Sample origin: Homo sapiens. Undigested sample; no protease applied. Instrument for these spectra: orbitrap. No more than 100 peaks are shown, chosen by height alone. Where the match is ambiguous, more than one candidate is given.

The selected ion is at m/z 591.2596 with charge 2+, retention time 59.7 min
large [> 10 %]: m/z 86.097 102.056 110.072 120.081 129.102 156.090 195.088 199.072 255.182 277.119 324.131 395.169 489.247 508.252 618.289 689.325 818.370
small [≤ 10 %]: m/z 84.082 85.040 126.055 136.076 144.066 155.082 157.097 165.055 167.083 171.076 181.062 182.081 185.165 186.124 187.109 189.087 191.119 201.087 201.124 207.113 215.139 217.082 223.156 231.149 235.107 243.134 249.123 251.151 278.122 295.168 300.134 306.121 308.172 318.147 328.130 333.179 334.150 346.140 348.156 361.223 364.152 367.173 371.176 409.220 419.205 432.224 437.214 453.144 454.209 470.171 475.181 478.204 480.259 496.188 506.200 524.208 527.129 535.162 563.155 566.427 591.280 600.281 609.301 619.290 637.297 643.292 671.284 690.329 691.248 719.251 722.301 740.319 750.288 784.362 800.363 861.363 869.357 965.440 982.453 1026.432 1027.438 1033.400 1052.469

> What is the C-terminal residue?
Y, that is, tyrosine.

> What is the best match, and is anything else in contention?
ESFEAEGHLY
Probability: 0.99
Alternatives: -

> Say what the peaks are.
ion	m/z
y1	182.08
y2	295.17
y3	432.22
y4	489.25
y5	618.29
y6	689.33
y7	818.37
y8	965.44
y9	1052.47
b2	217.08
b3	364.15
y5-H2O	600.28
y7-H2O	800.36
b2-H2O	199.07
b3-H2O	346.14
b4-H2O	475.18
a1	102.06
a2	189.09
int GH	195.09
int EA	201.09
int SF-CO	207.11
int HL-CO	223.16
int SF	235.11
int FE-CO	249.12
int HL	251.15
int FE	277.12
int EGH-H2O	306.12
int GHL	308.17
int EGH	324.13
int FEA	348.16
int AEGH	395.17
int EGHL	437.21
imm L/I	86.10
imm H	110.07
imm F	120.08
imm Y	136.08
int FE M+1	278.12
y5 M+1	619.29
y6 M+1	690.33

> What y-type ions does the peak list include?
y1, y2, y3, y4, y5, y6, y7, y8 and y9.

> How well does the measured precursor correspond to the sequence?
The deviation from the calculated m/z of 591.2591 is +0.8 ppm.

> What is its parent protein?
Serine/threonine-protein kinase Nek3 (NEK3, P51956), residues 67 to 76.